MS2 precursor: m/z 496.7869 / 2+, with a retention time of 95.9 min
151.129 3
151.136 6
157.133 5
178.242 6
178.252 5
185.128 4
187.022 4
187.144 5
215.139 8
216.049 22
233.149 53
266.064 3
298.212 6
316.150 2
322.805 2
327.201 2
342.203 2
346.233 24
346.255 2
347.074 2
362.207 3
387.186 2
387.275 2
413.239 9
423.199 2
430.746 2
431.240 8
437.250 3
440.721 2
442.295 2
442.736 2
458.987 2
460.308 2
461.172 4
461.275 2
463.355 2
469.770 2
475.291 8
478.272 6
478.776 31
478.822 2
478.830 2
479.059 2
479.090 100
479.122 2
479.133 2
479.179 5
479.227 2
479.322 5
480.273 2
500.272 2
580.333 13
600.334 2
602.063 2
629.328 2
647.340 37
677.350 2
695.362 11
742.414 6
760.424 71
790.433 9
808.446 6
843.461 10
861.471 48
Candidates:
  ALLDSFITI 99%
Modified residues: none
Theoretical neutral mass: 991.5590 Da
Precursor mass error: +0.3 ppm
Explained intensity: 56%
Bond coverage: 7 of 8
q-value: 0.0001
Protein: Protein CUSTOS (CUSTOS, Q96C57)
Protein's organism: Homo sapiens
Neutral mass: 991.559 Da
Residues whose order the peaks leave open: A1-L2
Matched peaks: 157.13 a_2, 185.13 b_2, 215.14 y_2-H2O, 233.15 y_2, 298.21 b_3, 316.15 int LDS, 342.20 int LLD, 346.23 y_3, 362.21 int FIT, 413.24 b_4, 475.29 y_4-H2O, 500.27 b_5, 580.33 y_5, 629.33 b_6-H2O, 647.34 b_6, 677.35 y_6-H2O, 695.36 y_6, 742.41 b_7-H2O, 760.42 b_7, 790.43 y_7-H2O, 808.45 y_7, 843.46 b_8-H2O, 861.47 b_8

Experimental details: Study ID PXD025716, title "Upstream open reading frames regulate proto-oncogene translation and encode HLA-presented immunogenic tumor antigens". Biological source: Homo sapiens. Recorded for this sample: material: CD34-enriched hematopoietic progenitor cells from mobilized blood; clinical group: benign (no hematological malignancy); extract: HLA class I peptides (W6/32 immunoaffinity); method: nano-LC-MS/MS, Orbitrap Fusion Lumos, CID, positive. There was no protease digestion in this experiment. MS/MS fragmentation: CID.